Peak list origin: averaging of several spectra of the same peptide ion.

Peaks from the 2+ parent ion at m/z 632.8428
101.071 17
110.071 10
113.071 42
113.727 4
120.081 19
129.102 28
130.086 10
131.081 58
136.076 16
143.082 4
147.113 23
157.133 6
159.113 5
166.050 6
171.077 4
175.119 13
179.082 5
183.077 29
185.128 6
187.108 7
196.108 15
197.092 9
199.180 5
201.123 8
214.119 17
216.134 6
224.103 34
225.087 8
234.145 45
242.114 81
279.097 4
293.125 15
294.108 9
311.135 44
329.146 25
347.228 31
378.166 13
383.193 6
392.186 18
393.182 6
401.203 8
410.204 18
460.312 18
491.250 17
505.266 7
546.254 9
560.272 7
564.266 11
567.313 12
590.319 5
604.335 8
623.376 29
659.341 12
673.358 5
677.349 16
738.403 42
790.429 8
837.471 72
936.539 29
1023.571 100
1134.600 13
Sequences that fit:
* (+42.01)-AQSVVDYLISK [0.99]
Calculated monoisotopic mass: 1263.6711 Da | Bonds covered: 9 of 10 | Protein's organism: Escherichia coli | Residues the ladder does not order: A1-Q2
Assignments:
101.071	imm(Q)
129.102	y1-H2O
130.086	y1-NH3
136.076	imm(Y)
147.113	y1
159.113	int SV-CO
187.108	int SV
201.123	int IS
214.119	a2
216.134	y2-H2O
224.103	b2-H2O
225.087	b2-NH3
234.145	y2
242.114	b2
279.097	int DY
311.135	b3-H2O
329.146	b3
347.228	y3
378.166	int VDY
392.186	int DYL
393.182	int DYL 13C
401.203	int SVVD
410.204	b4-H2O
460.312	y4
491.250	int VDYL
505.266	int DYLI
567.313	y10-H2O++
623.376	y5
738.403	y6
837.471	y7
936.539	y8
1023.571	y9
1134.600	y10-NH3

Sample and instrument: Sample from Escherichia coli. The fragments were produced by HCD.